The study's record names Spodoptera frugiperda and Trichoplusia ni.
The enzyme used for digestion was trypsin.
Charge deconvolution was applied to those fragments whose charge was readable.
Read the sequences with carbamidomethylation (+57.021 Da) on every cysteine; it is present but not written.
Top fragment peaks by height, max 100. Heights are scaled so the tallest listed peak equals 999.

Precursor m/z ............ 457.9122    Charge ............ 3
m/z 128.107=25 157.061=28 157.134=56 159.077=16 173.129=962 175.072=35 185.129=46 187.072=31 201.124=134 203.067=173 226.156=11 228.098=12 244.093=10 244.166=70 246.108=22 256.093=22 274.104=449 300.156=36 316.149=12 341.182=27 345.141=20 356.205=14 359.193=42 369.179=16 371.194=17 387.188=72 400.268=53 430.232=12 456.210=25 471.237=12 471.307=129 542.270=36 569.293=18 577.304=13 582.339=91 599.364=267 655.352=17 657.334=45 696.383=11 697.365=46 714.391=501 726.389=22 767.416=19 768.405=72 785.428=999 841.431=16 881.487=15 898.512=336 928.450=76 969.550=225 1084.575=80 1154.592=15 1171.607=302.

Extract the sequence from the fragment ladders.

Since the precursor at m/z 457.9122 has charge 3+, its neutral mass is 1370.715 Da.

For the y series, read from the C-terminus and start from water plus a proton (19.018):
y2 244.166: +225.148 = a mass that would fit K + P
y3 400.268: +156.102 = R
y4 471.307: +71.039 = A
y5 599.364: +128.057 = Q
y6 714.391: +115.027 = D
y7 785.428: +71.037 = A
y8 898.512: +113.084 = L/I
y9 969.550: +71.038 = A
y10 1084.575: +115.025 = D
y11 1171.607: +87.032 = S
Delta (MH+ - last y): 200.12 = a mass that would fit L/I + S, or T + V

Reading, N- to C-terminus: [200.12]SDALADQAR[225.148] (unresolved stretches are given as masses). Any L could be I.

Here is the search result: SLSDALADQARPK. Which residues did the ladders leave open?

200.12: SL, 200.116 by calculation
225.148: PK, 225.148 by calculation
Its calculated mass is 1370.715 Da, and the precursor gives 1370.715.

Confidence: confident, 99%
Identified fragments: 785.428 [y7]; 173.129 [a2]; 714.391 [y6]; 274.104 [int. SDA]; 898.512 [y8]; 1171.607 [y11]; 599.364 [y5]; 969.550 [y9]; 203.067 [int. SD]; 201.124 [b2]; 471.307 [y4]; 582.339 [y5-NH3]; 1084.575 [y10]; 768.405 [y7-NH3]; 387.188 [int. LSDA]; 244.166 [y2]; 157.134 [int. AL-CO]; 400.268 [y3]; 185.129 [int. AL]; 697.365 [y6-NH3]; 300.156 [int. DAL]; 175.072 [int. SD-CO]; 187.072 [int. DA]; 456.210 [b5-H2O]; 256.093 [int. SDA-H2O]; 767.416 [y7-H2O]; 569.293 [b6-H2O]; 371.194 [int. DALA]; 159.077 [int. DA-CO]; 881.487 [y8-NH3]; 1154.592 [y11-NH3]; 356.205 [int. QAR]; 577.304 [y11-H2O 2+]; 316.149 [int. LSD]; 226.156 [y2-H2O]; 696.383 [y6-H2O]; 244.093 [int. DQ]